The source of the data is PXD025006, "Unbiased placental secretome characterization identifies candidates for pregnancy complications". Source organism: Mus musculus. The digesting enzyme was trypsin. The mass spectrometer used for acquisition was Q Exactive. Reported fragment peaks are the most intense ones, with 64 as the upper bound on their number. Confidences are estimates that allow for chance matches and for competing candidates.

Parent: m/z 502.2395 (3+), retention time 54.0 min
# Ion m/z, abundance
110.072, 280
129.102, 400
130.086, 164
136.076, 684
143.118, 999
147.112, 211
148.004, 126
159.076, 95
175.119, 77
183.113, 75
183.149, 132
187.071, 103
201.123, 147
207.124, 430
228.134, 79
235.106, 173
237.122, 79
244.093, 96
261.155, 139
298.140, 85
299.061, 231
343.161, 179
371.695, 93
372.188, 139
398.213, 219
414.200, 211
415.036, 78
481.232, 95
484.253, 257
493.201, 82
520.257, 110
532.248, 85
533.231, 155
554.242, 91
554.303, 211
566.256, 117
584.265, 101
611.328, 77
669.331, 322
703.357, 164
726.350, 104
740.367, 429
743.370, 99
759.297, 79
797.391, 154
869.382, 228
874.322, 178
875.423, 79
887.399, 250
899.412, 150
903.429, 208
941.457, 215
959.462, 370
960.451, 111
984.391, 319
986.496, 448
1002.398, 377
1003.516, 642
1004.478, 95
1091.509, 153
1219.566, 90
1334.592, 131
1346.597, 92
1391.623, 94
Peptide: [Carbamidomethyl]-LGDASTYADGVHNK [leaning]
Matched peaks:
110.072  immonium H
129.102  y1-H2O
130.086  y1-NH3
136.076  immonium Y
143.118  a1
147.112  y1
228.134  b2
244.093  int GDA
261.155  y2
343.161  b3
398.213  y3
414.200  b4
554.303  y5
584.265  b6-H2O
669.331  y6
740.367  y7
903.429  y8
1004.478  y9
1091.509  y10
1334.592  y13